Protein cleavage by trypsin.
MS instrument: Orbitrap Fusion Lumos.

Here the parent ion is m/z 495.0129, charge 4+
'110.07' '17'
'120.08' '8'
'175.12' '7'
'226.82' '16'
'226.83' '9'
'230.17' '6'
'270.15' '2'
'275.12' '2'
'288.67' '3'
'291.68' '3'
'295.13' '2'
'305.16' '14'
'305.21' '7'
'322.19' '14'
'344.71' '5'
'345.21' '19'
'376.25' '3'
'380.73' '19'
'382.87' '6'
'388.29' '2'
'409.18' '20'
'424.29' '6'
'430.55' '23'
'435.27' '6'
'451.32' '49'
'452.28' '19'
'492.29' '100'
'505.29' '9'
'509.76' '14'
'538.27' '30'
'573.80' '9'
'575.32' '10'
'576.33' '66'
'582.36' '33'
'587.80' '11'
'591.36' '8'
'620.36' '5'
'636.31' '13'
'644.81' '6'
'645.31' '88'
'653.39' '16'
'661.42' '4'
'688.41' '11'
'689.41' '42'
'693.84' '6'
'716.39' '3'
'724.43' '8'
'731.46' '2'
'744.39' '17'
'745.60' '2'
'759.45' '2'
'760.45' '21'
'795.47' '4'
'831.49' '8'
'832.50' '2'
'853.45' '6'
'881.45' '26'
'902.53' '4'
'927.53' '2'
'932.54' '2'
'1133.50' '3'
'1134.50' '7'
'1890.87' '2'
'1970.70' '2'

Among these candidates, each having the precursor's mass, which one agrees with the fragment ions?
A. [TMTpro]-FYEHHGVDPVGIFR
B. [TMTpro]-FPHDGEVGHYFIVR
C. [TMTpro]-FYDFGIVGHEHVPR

A
Count the b and y ions that match: 16 for A, 2 for B and 2 for C.

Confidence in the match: 0.99
Annotation: 110.07 H immonium, 120.08 F immonium, 175.12 y(1)+, 275.12 HH internal, 305.16 y(2)-NH3+, 305.21 whole tag, 322.19 y(2)+, 344.71 y(6)++, 409.18 HGVD internal, 424.29 a(1)+, 430.55 b(8)+++, 435.27 y(3)+, 452.28 b(1)+, 492.29 y(4)+, 509.76 b(5)++, 538.27 b(6)++, 587.80 b(7)++, 591.36 y(5)+, 636.31 b(8)-H2O++, 645.31 b(8)++, 688.41 y(6)+, 693.84 b(9)++, 716.39 a(3)+, 744.39 b(3)+, 853.45 a(4)+, 881.45 b(4)+
Likely co-fragmented peptide: [TMTpro]-AEAIAAAMK[TMTpro], 3+, precursor 495.30. Ions: 451.32 y(1)+, 505.29 b(2)+, 576.33 b(3)+, 582.36 y(2)+, 653.39 y(3)+, 689.41 b(4)+, 724.43 y(4)+, 760.45 b(5)+, 795.47 y(5)+, 831.49 b(6)+, 902.53 b(7)+